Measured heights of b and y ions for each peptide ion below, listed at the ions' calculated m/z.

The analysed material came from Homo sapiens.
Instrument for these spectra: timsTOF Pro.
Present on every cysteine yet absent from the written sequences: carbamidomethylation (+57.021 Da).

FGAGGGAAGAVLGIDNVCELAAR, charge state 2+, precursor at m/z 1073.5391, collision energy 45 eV
246.156 (65) y2;
276.134 (50) b3;
317.193 (55) y3;
390.177 (24) b5;
430.277 (30) y4;
447.199 (39) b6;
518.236 (65) b7;
559.320 (36) y5;
589.273 (42) b8;
646.294 (41) b9;
717.331 (83) b10;
719.350 (100) y6;
816.400 (71) b11;
818.419 (17) y7;
929.484 (70) b12;
932.462 (20) y8;
986.505 (41) b13;
1047.489 (41) y9;
1099.589 (49) b14;
1160.573 (35) y10;
1214.616 (60) b15;
1217.594 (60) y11;
1330.678 (73) y12;
1427.728 (25) b17;
1429.747 (36) y13;
1500.784 (27) y14;
1557.805 (32) y15

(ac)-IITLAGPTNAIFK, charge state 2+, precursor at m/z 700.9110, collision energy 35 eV
269.186 (54) b2;
370.234 (100) b3;
407.265 (22) y3;
478.302 (22) y4;
483.318 (71) b4;
554.355 (34) b5;
592.345 (26) y5;
611.376 (54) b6;
790.446 (66) y7;
809.477 (13) b8;
847.467 (100) y8;
918.504 (93) y9;
1031.588 (40) y10;
1107.641 (39) b11;
1132.636 (48) y11

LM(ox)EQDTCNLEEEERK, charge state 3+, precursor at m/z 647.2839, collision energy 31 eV
261.127 (30) b2;
303.214 (51) y2;
390.169 (100) b3;
410.196 (83) y6^2+;
432.257 (43) y3;
523.759 (71) y8^2+;
561.299 (62) y4;
633.255 (33) b5;
654.298 (63) y10^2+;
690.342 (45) y5;
711.812 (85) y11^2+;
734.303 (58) b6;
775.841 (45) y12^2+;
819.384 (54) y6;
840.362 (96) y13^2+;
894.333 (37) b7;
913.880 (52) y14^2+;
932.468 (44) y7;
1008.376 (60) b8;
1046.511 (46) y8;
1206.542 (50) y9;
1422.617 (25) y11

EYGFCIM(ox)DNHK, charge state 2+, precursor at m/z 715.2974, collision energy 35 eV
284.172 (54) y2;
293.113 (67) b2;
350.135 (46) b3;
398.215 (43) y3;
497.203 (11) b4;
513.242 (92) y4;
657.234 (10) b5;
660.277 (77) y5;
773.361 (100) y6;
917.353 (28) b7;
933.392 (33) y7;
1080.460 (24) y8;
1137.482 (83) y9;
1300.545 (33) y10

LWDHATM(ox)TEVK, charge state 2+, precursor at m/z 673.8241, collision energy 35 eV
246.181 (16) y2;
300.171 (33) b2;
375.224 (33) y3;
415.198 (81) b3;
476.271 (39) y4;
552.257 (100) b4;
623.294 (32) b5;
623.307 (81) y5;
724.341 (24) b6;
724.355 (64) y6;
795.392 (38) y7;
871.377 (44) b7;
932.451 (43) y8;
972.424 (40) b8;
1047.478 (39) y9;
1101.467 (16) b9;
1200.535 (50) b10;
1233.557 (16) y10

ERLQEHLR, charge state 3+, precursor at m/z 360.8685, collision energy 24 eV
286.151 (47) b2;
288.203 (84) y2;
398.227 (100) y6^2+;
399.235 (24) b3;
425.262 (87) y3;
527.294 (44) b4;
554.305 (37) y4;
656.336 (81) b5;
682.363 (42) y5

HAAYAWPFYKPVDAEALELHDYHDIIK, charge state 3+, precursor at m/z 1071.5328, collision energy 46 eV
373.281 (88) y3;
443.204 (93) b4;
514.241 (72) b5;
577.304 (84) y9^2+;
625.367 (100) y5;
700.320 (46) b6;
797.373 (12) b7;
873.917 (76) b15^2+;
909.436 (32) b16^2+;
944.441 (57) b8;
1030.499 (50) b18^2+;
1040.516 (70) y8;
1053.547 (73) y18^2+;
1153.600 (26) y9;
1257.139 (15) y21^2+;
1282.643 (76) y10

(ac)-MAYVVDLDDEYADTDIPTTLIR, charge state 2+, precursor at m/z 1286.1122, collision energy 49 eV
245.095 (100) b2;
401.287 (42) y3;
408.159 (39) b3;
502.335 (25) y4;
507.227 (45) b4;
603.382 (67) y5;
606.296 (61) b5;
700.435 (100) y6;
721.323 (26) b6;
813.519 (36) y7;
834.407 (57) b7;
928.546 (52) y8;
949.434 (65) b8;
1144.621 (11) y10;
1193.503 (27) b10;
1356.566 (26) b11;
1378.721 (57) y12;
1427.604 (33) b12;
1542.630 (49) b13;
1622.791 (47) y14